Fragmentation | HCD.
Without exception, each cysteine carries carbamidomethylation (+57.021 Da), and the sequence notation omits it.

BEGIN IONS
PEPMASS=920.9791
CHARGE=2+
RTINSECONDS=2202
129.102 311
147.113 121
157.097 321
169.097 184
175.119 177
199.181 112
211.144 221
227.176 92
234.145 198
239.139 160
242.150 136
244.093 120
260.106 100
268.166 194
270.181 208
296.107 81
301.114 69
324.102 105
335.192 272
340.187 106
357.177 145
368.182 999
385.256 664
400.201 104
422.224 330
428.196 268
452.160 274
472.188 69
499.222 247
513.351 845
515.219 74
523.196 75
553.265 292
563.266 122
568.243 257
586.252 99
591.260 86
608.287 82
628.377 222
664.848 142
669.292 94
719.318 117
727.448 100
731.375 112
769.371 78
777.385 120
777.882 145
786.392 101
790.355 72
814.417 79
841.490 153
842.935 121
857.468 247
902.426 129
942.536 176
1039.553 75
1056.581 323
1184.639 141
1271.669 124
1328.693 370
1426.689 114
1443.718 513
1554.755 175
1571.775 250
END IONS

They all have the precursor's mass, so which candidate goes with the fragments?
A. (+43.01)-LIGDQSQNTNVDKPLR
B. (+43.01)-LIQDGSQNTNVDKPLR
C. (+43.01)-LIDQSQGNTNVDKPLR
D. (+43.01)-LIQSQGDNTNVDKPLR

Option B, (+43.01)-LIQDGSQNTNVDKPLR.

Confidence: 99%
Peak annotations: 513.351: y4+, 385.256: y3+, 1443.718: y13+, 1328.693: y12+, 1056.581: y9+, 157.097: b1+, 129.102: a1+, 553.265: b5-NH3+, 1571.775: y14+, 628.377: y5+, 211.144: internal PL, 270.181: b2+, 175.119: y1+, 942.536: y8+, 1554.755: y14-NH3+, 841.490: y7+, 777.882: y14-NH3++, 357.177: internal IQD, 664.848: y12++, 1184.639: y10+, 242.150: internal IQ, 1271.669: y11+, 842.935: y15++, 244.093: internal QD, 777.385: b14++, 1426.689: y13-NH3+, 786.392: y14++, 727.448: y6+, 1039.553: y9-NH3+, 301.114: internal QDG